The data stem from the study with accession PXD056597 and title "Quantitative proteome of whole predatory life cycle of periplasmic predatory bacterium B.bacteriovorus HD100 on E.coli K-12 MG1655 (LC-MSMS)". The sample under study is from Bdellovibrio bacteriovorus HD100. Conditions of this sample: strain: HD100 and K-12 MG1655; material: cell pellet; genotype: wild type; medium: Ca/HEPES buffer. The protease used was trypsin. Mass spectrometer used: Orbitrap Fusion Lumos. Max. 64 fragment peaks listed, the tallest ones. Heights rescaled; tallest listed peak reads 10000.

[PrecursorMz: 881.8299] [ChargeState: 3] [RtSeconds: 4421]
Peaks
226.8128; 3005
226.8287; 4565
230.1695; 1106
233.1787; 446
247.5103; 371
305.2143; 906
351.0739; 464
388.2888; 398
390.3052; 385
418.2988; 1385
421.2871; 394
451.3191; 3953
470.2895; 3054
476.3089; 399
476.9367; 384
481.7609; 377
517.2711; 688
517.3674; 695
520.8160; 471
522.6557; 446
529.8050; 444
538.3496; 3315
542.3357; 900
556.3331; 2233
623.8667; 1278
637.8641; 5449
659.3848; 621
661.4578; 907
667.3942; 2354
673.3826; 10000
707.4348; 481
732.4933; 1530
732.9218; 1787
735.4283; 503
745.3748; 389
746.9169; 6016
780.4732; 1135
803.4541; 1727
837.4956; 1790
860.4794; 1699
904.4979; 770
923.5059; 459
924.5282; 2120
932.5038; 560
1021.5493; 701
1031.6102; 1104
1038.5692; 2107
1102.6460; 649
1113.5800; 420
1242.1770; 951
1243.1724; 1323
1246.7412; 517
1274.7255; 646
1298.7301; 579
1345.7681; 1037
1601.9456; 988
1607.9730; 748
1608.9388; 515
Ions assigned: 451.3191 y1 +K[TMTpro], 538.3496 y2 +S, 667.3942 y3 +E, 780.4732 y4 +L, 837.4956 y5 +G, 924.5282 y6 +S, 1038.5692 y7 +N, 1298.7301 y9 +FL, 470.2895 b3²⁺ +[TMTpro]-K[TMTpro]SD, 520.8160 b4²⁺ +T, 556.3331 b5²⁺ +A, 1274.7255 b6 +Y, 637.8641 b6²⁺, 1345.7681 b7 +A, 673.3826 b7²⁺, 746.9169 b8²⁺ +F, 803.4541 b9²⁺ +L, 860.4794 b10²⁺ +N, 932.5038 b12²⁺ +SG, 1021.5493 y7-NH3, 923.5059 b12-H2O²⁺, 305.2143 tag ion
Proposed sequence: [TMTpro]-K[TMTpro]SDTAYAFLNSGLESK[TMTpro]
Probability correct: 99%
Modifications: a TMTpro tag on the N-terminus, a TMTpro tag on K1 and a TMTpro tag on K16
Chemical formula: C100[13C]21H194N22[15N]6O36
Monoisotopic mass: 2642.4737 Da
Matched intensity: 62%
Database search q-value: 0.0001
Source protein: Uncharacterized protein (Bd0075, Q6MRK3)
Neutral mass: 2642.468 Da